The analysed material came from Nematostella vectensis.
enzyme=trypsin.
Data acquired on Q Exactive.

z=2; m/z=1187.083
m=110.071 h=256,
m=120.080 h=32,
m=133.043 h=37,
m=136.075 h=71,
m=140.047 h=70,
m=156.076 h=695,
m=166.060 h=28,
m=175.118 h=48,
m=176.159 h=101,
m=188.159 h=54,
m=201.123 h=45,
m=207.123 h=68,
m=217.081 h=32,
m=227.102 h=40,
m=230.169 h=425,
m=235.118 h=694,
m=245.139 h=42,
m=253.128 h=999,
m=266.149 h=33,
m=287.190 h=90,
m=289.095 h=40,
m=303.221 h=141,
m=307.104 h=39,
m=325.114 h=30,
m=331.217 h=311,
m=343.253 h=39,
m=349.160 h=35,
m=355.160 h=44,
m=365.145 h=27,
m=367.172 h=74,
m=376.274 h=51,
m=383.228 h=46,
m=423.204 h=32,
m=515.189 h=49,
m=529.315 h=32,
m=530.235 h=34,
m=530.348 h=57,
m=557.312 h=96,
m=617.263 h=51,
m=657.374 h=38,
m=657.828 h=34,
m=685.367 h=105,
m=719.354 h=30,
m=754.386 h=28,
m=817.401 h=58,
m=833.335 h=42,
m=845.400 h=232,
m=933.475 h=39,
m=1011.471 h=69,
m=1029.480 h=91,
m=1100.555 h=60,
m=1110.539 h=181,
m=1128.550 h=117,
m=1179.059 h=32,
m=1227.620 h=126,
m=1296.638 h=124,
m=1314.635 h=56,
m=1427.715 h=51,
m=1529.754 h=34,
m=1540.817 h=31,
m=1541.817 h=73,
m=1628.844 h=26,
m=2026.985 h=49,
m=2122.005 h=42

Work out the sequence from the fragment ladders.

The precursor is at m/z 1187.083, its charge is 2+, and its neutral mass is 2372.151 Da.

With water plus a proton (19.018) as the starting point, the y ladder from the C-terminus reads:
y1 156.076: +137.058 = H
y2 253.128: +97.052 = P
y3 367.172: +114.044 = N
y4 530.235: +163.063 = Y
y5 617.263: +87.028 = S
y7 833.335: +216.072 = a gap, perhaps D + T, or E + S
Mass difference, last y ion to MH+: 1539.82 = unidentified residues

b series, read from the N-terminus, beginning at a proton (1.007):
b1 331.217: +330.210 = T with the terminal +229.16
b3 557.312: +226.095 = a gap, perhaps E + P
b4 685.367: +128.055 = Q
b5 845.400: +160.033 = C(+57.02)
b7 1029.480: +184.080 = a gap, perhaps P + S
b8 1128.550: +99.070 = V
b9 1227.620: +99.070 = V
b10 1314.635: +87.015 = S
b11 1427.715: +113.080 = L/I
b12 1540.817: +113.102 = L/I

Sequence with mass gaps: (tmt)-T<226.095>QC(cam)<184.080>VVSLL<216.072>SYNPH. Any L could be I.

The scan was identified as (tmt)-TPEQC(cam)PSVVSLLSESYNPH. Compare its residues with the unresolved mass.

Gap 226.095 -> PE (226.095)
Gap 184.080 -> PS (184.085)
Gap 216.072 -> SE (216.075)
Its calculated mass is 2372.152 Da, and the precursor gives 2372.151.

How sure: 99%
Annotated peaks: [(110.07, "imm H"), (133.04, "imm C(cam)"), (136.08, "imm Y"), (156.08, "y1"), (201.12, "internal SL"), (217.08, "internal SE"), (227.10, "internal PE"), (230.17, "intact tag"), (235.12, "y2-H2O"), (253.13, "y2"), (289.10, "internal QC(cam)"), (303.22, "a1"), (331.22, "b1"), (349.16, "y3-H2O"), (355.16, "internal PEQ"), (365.15, "internal SYN"), (367.17, "y3"), (383.23, "internal PSVV"), (515.19, "internal PEQC(cam)"), (529.32, "a3"), (530.24, "y4"), (557.31, "b3"), (617.26, "y5"), (657.37, "a4"), (685.37, "b4"), (817.40, "a5"), (833.34, "y7"), (845.40, "b5"), (1011.47, "b7-H2O"), (1029.48, "b7"), (1100.56, "a8"), (1110.54, "b8-H2O"), (1128.55, "b8"), (1227.62, "b9"), (1296.64, "b10-H2O"), (1314.64, "b10"), (1427.72, "b11"), (1540.82, "b12")]